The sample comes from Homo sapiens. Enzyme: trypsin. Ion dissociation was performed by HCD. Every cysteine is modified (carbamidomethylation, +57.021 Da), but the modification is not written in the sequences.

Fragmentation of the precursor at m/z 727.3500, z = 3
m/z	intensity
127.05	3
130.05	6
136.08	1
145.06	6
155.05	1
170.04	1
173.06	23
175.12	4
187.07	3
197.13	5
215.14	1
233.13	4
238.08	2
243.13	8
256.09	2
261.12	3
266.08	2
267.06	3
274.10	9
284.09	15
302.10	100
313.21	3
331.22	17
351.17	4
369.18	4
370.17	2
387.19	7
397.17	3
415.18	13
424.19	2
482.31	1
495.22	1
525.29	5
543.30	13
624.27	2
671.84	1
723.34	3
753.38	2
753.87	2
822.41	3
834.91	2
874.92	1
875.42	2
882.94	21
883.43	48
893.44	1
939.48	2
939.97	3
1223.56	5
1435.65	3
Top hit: DGEIPYYAEVVATNN[+0.9840]PDRR
Certainty: 85%
Runners-up: DGEIPYYAEVVATN[+0.9840]NPDRR (prob. 10%)
The doubt is over which residue is modified.
Elemental formula: C94H142N26O34
Intensity explained: 80%
Bonds covered: 8 of 18
Observed mass: 2179.028 Da
Fragment ions, assuming the first: 136.08 [imm. Y], 145.06 [a2], 155.05 [b2-H2O], 173.06 [b2], 175.12 [y1], 187.07 [int. GE], 215.14 [int. EI-CO], 233.13 [int. PY-CO], 243.13 [int. EI], 261.12 [int. PY], 274.10 [a3], 284.09 [b3-H2O], 302.10 [b3], 313.21 [y2-H2O], 331.22 [y2], 387.19 [a4], 397.17 [b4-H2O], 415.18 [b4], 424.19 [int. PYY], 495.22 [int. PYYA], 525.29 [y4-H2O], 543.30 [y4], 624.27 [int. PYYAE], 671.84 [y12++], 723.34 [int. PYYAEV], 753.38 [y13++], 874.92 [y15-NH3++], 875.42 [y15-NH3++ isotope], 883.43 [y15++], 939.97 [y16++]